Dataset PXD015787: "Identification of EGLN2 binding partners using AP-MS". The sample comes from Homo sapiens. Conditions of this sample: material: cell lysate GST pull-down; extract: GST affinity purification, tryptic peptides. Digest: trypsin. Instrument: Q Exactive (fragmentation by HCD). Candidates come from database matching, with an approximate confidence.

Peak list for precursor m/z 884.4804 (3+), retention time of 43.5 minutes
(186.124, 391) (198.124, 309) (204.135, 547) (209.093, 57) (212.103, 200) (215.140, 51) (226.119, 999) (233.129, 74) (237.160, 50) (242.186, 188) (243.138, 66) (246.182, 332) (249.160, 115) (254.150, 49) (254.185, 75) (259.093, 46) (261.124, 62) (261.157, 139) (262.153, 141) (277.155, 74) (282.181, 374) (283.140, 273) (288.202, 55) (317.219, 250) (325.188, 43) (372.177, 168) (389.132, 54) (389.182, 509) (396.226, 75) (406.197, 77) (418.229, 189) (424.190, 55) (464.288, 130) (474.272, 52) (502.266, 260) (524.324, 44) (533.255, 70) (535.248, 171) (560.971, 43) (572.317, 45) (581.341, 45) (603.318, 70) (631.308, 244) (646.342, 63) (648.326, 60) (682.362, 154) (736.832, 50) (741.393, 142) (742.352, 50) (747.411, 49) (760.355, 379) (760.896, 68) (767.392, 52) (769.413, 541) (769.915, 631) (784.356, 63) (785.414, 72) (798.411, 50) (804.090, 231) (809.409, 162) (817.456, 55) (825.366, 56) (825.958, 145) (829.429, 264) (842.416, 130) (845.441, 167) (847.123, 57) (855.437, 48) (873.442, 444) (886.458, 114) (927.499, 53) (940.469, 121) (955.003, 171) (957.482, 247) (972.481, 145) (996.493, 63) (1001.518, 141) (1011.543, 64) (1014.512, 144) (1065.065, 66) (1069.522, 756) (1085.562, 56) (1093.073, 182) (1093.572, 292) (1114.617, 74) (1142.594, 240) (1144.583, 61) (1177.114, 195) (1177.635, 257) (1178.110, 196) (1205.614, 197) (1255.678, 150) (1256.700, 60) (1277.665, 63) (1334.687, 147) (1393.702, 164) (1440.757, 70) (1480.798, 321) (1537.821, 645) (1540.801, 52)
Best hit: LKPQYLEELPGQLK[Carbamidomethyl]QFSMFLGK
P(correct): 70%
Precursor neutral mass: 2650.419 Da
Fragment assignments: y13 at 1537.82 | y13^2+i at 769.92 | y2 at 204.14 | y13^2 at 769.41 | int. PQY at 389.18 | y2-H2O at 186.12 | int. PQYLEE at 760.36 | y18^2+i at 1093.57 | int. PGQ at 283.14 | y7 at 829.43 | int. PQYL at 502.27 | y3 at 317.22 | y8 at 957.48 | int. PQYLE at 631.31 | y9 at 1142.59 | y20^3 at 804.09 | y20^2 at 1205.61 | b2 at 242.19 | y18^2 at 1093.07 | y16^2 at 955.00 | int. LEE at 372.18 | y6 at 682.36 | y10 at 1255.68 | y14^2 at 825.96 | b8 at 1001.52 | y4 at 464.29 | y8-NH3 at 940.47 | int. YLE at 406.20 | int. LPGQ at 396.23 | b9 at 1114.62 | y12 at 1440.76 | y13-NH3^2 at 760.90 | y17^2 at 1011.54 | b18-H2O^2 at 1085.56 | int. PGQLK[Carbamidomethyl] at 581.34